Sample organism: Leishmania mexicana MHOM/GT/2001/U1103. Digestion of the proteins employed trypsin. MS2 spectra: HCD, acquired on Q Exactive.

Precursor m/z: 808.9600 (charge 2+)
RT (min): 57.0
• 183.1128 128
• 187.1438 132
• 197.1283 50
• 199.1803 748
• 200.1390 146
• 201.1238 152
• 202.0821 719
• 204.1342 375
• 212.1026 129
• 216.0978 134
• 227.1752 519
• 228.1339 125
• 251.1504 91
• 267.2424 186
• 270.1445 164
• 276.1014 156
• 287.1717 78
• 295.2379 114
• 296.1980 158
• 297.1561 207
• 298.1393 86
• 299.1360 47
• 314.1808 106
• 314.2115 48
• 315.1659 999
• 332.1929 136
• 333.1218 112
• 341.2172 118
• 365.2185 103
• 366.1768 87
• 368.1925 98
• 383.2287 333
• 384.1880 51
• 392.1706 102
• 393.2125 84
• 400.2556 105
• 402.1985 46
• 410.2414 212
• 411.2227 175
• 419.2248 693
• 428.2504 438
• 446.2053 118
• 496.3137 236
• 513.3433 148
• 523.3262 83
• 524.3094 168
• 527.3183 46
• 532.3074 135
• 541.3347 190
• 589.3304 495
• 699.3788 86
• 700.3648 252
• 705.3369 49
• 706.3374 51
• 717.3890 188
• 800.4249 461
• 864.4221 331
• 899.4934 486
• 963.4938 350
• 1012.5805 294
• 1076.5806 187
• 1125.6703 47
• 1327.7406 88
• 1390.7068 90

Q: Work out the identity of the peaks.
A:
m/z 204.1342: y2
m/z 332.1929: y3
m/z 419.2248: y4
m/z 532.3074: y5
m/z 589.3304: y6
m/z 717.3890: y7
m/z 864.4221: y8
m/z 963.4938: y9
m/z 1076.5806: y10
m/z 227.1752: b2
m/z 428.2504: b4
m/z 541.3347: b5
m/z 314.1808: y3-18
m/z 315.1659: y3-17
m/z 402.1985: y4-17
m/z 699.3788: y7-18
m/z 700.3648: y7-17
m/z 800.4249: y8-64
m/z 899.4934: y9-64
m/z 1012.5805: y10-64
m/z 1125.6703: y11-64
m/z 296.1980: b3-18
m/z 410.2414: b4-18
m/z 411.2227: b4-17
m/z 523.3262: b5-18
m/z 524.3094: b5-17
m/z 199.1803: a2
m/z 400.2556: a4
m/z 513.3433: a5
m/z 183.1128: int(LS-18)
m/z 200.1390: int(NL-28)
m/z 201.1238: int(LS)
m/z 202.0821: int(SN)
m/z 216.0978: int(SQ)
m/z 228.1339: int(NL)
m/z 276.1014: int(M[Oxidation]Q)
m/z 333.1218: int(M[Oxidation]QG)
m/z 341.2172: int(NLL)
m/z 446.2053: int(M[Oxidation]QGL)

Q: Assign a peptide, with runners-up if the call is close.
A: LLSNLLVM[Oxidation]QGLSQGK
Match confidence: firm, 99%
Alternatives: none close

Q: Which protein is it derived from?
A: Dynein heavy chain (LMXM_13_1650, E9API9), residues 153 to 167.

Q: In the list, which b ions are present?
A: b2, b4 and b5.

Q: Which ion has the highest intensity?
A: It is y3-17 at m/z 315.1659: the last 3 residues (QGK), charge 1+ after loss of ammonia.

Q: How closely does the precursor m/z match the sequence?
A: Theory gives m/z 808.9556; the error is then +5.4 ppm.